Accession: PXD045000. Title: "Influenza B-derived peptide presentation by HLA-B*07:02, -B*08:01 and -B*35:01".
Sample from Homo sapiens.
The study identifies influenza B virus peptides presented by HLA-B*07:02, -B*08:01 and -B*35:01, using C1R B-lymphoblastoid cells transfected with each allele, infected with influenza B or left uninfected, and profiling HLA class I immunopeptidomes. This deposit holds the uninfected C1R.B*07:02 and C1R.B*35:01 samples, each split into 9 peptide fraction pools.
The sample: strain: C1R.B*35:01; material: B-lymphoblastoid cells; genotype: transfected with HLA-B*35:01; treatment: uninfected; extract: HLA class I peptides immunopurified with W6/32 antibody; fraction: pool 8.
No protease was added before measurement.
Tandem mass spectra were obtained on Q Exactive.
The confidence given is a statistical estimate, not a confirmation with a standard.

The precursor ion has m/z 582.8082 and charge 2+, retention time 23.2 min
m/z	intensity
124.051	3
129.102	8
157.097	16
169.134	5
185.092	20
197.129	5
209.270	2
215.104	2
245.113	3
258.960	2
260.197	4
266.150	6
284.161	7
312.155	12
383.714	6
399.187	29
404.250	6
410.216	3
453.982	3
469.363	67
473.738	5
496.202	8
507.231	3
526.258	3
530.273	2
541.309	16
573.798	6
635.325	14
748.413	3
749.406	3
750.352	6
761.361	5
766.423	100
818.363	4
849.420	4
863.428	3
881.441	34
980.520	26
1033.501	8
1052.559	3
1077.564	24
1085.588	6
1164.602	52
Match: SPVDPQHGSKL [99%]
Mods: none
Elemental formula: C50H81N15O17
Theoretical neutral mass: 1163.5935 Da
Mass error: +7.2 ppm
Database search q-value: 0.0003
Organism: Homo sapiens
Peak labels:
- 766.423: y7
- 1164.602: p
- 881.441: y8
- 399.187: b4
- 980.520: y9
- 1077.564: y10
- 185.092: b2
- 541.309: y5
- 157.097: a2
- 635.325: int(PQHGSK)
- 312.155: int(PVD)
- 1033.501: b10
- 284.161: b3
- 404.250: y4
- 383.714: y7++
- 266.150: b3-H2O
- 573.798: p-H2O++
- 197.129: int(PV)
- 761.361: b7
- 169.134: int(PV-CO)
- 260.197: y2
- 410.216: int(HGSK)
- 863.428: y8-H2O
- 507.231: int(PQHGS)
- 748.413: y7-H2O
- 749.406: y7-NH3
- 530.273: y10-H2O++
- 215.104: int(VD)